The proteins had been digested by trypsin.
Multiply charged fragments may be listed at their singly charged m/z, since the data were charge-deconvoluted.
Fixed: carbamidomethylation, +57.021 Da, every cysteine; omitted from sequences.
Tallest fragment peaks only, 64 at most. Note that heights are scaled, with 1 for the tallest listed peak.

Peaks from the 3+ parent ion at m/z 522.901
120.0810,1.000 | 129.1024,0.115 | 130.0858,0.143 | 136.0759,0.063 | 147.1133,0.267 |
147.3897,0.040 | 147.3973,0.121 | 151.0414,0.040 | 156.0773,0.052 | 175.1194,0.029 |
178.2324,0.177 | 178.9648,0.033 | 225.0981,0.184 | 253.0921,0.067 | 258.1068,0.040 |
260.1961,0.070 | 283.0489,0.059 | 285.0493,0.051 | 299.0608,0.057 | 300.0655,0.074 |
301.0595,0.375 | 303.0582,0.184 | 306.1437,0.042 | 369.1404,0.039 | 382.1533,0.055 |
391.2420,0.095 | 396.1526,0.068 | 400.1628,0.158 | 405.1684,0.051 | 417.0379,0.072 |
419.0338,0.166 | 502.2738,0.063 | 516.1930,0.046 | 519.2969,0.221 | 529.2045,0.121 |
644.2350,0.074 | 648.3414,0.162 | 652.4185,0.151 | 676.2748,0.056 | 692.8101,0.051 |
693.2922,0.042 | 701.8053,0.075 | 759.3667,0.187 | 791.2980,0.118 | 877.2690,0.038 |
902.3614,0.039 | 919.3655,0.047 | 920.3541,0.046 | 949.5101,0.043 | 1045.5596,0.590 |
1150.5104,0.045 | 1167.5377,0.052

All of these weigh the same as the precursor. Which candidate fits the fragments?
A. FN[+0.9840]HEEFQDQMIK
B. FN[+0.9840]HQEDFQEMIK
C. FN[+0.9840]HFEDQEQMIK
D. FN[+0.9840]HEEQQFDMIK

Option C. Matching b and y ions: 7 for A, 7 for B, 11 for C and 6 for D.

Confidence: highly likely, 95%
Marked peaks: imm(F) (120.0810); y1 (147.1133); y4 (519.2969); y6-NH3 (759.3667); internal N[+0.9840]H-CO (225.0981); y5 (648.3414); b3 (400.1628); y1-NH3 (130.0858); internal N[+0.9840]HFE (529.2045); b6 (791.2980); y1-H2O (129.1024); y3 (391.2420); y11-NH3(2+) (701.8053); y2 (260.1961); b6(2+) (396.1526); internal N[+0.9840]H (253.0921); y4-NH3 (502.2738); b5 (676.2748); b3-H2O (382.1533); y9 (1167.5377); b7 (919.3655); b8-NH3(2+) (516.1930); y9-NH3 (1150.5104); internal QE (258.1068)